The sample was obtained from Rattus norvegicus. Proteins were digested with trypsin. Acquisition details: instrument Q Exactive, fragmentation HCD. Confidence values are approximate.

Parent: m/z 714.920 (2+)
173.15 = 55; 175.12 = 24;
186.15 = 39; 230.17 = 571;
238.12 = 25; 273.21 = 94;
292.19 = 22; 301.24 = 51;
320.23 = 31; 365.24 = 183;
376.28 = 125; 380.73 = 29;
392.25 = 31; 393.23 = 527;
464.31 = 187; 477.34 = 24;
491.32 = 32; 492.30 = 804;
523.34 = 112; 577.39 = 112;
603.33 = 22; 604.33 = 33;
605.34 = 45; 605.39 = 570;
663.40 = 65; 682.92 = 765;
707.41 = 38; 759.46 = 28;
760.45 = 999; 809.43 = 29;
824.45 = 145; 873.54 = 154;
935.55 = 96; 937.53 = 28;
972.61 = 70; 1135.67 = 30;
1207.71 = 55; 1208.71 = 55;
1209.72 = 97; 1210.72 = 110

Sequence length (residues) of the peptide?
8 amino acid residues.

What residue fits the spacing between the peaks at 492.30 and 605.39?
Peak-to-peak difference 113.09; matches leucine or isoleucine (L/I), residue mass 113.08.

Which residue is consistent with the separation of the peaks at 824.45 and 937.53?
A gap of 113.08 fits leucine or isoleucine (L/I), residue mass 113.08.

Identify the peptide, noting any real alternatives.
[TMT6plex]-YVIPGM[Oxidation]FK[TMT6plex] (prob. 0.99)

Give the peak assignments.
whole tag at 230.17, a1 at 365.24, y1 at 376.28, b1 at 393.23, a2 at 464.31, b2 at 492.30, y2 at 523.34, a3 at 577.39, b3 at 605.39, y4-CH4SO at 663.40, prec-CH4SO(2+) at 682.92, b5 at 759.46, y5-CH4SO at 760.45, y5 at 824.45, y6-CH4SO at 873.54, y6 at 937.53, y7-CH4SO at 972.61

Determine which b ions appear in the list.
b1, b2, b3 and b5.

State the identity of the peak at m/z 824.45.
The peak at m/z 824.45 belongs to y5, i.e. the last 5 residues (PGMFK), charge 1+.